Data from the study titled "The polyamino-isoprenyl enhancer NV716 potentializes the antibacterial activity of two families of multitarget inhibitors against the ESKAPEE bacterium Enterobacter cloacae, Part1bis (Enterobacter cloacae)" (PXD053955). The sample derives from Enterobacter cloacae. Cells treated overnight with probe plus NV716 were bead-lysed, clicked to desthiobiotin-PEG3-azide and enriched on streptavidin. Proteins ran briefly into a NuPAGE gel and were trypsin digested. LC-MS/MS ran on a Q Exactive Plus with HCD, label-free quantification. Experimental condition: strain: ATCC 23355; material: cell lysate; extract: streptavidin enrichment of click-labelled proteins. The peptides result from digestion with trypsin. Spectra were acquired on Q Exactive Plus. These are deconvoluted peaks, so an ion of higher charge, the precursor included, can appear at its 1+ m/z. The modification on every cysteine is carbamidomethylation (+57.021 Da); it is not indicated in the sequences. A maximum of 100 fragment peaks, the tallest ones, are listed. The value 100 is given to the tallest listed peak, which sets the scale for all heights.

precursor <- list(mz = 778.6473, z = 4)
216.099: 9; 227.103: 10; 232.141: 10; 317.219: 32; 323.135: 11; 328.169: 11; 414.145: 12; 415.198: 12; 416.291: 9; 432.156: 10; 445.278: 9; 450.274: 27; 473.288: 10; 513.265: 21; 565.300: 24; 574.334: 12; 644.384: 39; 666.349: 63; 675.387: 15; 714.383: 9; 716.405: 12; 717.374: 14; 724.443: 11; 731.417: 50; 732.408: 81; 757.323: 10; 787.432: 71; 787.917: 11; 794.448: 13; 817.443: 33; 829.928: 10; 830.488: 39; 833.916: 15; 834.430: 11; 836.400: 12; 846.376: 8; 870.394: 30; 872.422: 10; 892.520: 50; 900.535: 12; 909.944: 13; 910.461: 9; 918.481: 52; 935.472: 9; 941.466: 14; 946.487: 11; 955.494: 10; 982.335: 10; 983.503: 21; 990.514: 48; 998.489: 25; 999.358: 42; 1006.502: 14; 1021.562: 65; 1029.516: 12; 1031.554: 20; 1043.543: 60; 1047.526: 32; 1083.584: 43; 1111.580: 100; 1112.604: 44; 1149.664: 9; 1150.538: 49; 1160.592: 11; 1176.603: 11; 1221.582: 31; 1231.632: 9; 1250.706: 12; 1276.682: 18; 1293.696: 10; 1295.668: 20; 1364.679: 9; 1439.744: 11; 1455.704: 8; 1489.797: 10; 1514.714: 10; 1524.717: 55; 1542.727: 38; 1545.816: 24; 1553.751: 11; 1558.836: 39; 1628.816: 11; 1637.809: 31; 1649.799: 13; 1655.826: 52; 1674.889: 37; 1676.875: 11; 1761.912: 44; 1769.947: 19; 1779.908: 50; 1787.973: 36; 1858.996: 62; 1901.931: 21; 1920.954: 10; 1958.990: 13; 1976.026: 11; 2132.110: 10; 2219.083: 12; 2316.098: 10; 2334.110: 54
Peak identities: 1111.58 -> b11; 1021.56 -> y9; 666.35 -> y6; 1524.72 -> b15-H2O; 1655.83 -> b16; 892.52 -> y8; 1083.58 -> a11; 1542.73 -> b15; 1637.81 -> b16-H2O; 450.27 -> y4; 998.49 -> b10; 565.30 -> y5; 1901.93 -> b18-H2O; 1295.67 -> b13; 1276.68 -> y11-NH3; 941.47 -> b9; 909.94 -> b17²⁺; 1439.74 -> y12-NH3; 432.16 -> int PSCS; 1455.70 -> b14
Leading candidate: KISVMGHGMGIPSCSIYTK[Carbamyl]ELITDFGVK
Confidence in the match: 0.40
Other candidates: n/a
Precursor neutral mass: 3110.560 Da